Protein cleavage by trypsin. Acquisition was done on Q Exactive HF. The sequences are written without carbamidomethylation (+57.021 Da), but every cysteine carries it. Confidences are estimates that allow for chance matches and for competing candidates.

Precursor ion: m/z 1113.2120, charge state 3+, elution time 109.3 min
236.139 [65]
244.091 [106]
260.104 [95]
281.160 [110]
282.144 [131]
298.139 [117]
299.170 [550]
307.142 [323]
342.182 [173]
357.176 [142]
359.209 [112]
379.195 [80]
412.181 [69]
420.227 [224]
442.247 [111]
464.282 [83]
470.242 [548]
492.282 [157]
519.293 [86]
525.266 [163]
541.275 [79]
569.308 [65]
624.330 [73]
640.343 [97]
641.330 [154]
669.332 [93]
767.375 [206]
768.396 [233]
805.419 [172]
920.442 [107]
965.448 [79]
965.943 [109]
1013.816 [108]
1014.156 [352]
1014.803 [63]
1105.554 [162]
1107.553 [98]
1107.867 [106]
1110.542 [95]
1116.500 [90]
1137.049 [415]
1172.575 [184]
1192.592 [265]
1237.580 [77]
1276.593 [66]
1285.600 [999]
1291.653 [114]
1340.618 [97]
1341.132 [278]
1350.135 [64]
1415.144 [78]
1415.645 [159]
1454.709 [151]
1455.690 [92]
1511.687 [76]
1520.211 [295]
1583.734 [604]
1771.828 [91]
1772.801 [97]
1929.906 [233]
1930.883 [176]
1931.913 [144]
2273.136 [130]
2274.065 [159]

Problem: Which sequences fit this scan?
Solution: {"QAVPLMQPEAPFVGTGMEYVSGKDSGAAVICK": "almost certain"}

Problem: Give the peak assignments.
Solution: 260.104 [int. MQ], 281.160 [b3-H2O], 282.144 [b3-NH3], 298.139 [int. PEA], 299.170 [b3], 307.142 [y2], 342.182 [int. PLM], 379.195 [b4-NH3], 420.227 [y3], 470.242 [int. PLMQ], 492.282 [b5-NH3], 519.293 [y4], 640.343 [b6], 641.330 [int. PEAPFV], 768.396 [b7], 805.419 [y8], 920.442 [y9], 965.448 [y19(2+)], 965.943 [y19(2+) 13C], 1013.816 [y29(3+)], 1014.156 [y29(3+) 13C], 1105.554 [y11], 1107.553 [precursor-NH3(3+)], 1137.049 [y22(2+)], 1172.575 [y23(2+)], 1192.592 [y12], 1276.593 [y25-H2O(2+)], 1285.600 [y25(2+)], 1291.653 [y13], 1340.618 [y26-H2O(2+)], 1341.132 [y26-NH3(2+)], 1415.144 [y27(2+)], 1415.645 [y27(2+) 13C], 1454.709 [y14], 1511.687 [y29-NH3(2+)], 1520.211 [y29(2+)], 1583.734 [y15], 1771.828 [y17], 1929.906 [y19], 2273.136 [y22]